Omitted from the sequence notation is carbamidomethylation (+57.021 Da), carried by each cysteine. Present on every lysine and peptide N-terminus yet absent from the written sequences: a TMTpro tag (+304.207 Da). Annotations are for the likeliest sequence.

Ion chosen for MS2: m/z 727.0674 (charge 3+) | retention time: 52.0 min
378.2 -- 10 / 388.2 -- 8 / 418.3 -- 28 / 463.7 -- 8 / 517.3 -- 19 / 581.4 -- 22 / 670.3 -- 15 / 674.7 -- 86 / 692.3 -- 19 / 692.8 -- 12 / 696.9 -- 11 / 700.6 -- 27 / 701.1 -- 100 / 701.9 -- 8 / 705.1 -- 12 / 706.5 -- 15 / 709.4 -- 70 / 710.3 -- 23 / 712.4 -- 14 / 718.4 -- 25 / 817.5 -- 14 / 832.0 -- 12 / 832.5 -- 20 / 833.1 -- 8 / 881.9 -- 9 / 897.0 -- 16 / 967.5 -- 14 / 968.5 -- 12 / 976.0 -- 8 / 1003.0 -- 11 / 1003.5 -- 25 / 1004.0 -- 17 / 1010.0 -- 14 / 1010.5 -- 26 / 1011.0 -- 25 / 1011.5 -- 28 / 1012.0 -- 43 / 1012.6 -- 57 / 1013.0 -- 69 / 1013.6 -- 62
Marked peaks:
| m/z | ion |
|---|---|
| 388.2 | y4 |
| 517.3 | y5 +E |
| 881.9 | y17^2 |
| 418.3 | b1 +I |
| 378.2 | b4^2 +EHA |
| 832.0 | b13^2 |
| 1003.5 | b17^2 |
| 967.5 | b16^2 or y9-NH3 |
Proposed sequence: IEHAVAAAQPVRDEAAAR - 90%
Mods: only the fixed ones
Elemental formula: C87[13C]7H156N28[15N]2O29
Error: -1.2 ppm
Backbone bonds with an ion: 5 of 17
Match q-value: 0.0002
Protein match: Cys-tRNA(Pro) deacylase YbaK (KY5_4088c, A0A291QC71)
Taxon: Streptomyces formicae
Measured neutral mass: 2178.180 Da
Stretches of unproven order: E2-A4, V5-D13

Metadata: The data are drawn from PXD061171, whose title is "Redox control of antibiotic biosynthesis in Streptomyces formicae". Taxonomy: Streptomyces formicae. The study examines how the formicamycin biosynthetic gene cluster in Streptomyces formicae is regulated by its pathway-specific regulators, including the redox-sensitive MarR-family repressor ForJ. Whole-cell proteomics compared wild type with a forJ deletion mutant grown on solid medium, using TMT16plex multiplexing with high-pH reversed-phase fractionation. Experimental condition: material: whole-cell biomass; medium: SFM agar; time: 5 days growth. Digestion enzyme: trypsin. Acquisition details: instrument Orbitrap Eclipse, fragmentation CID. Fragment m/z values are accurate only to about 0.5.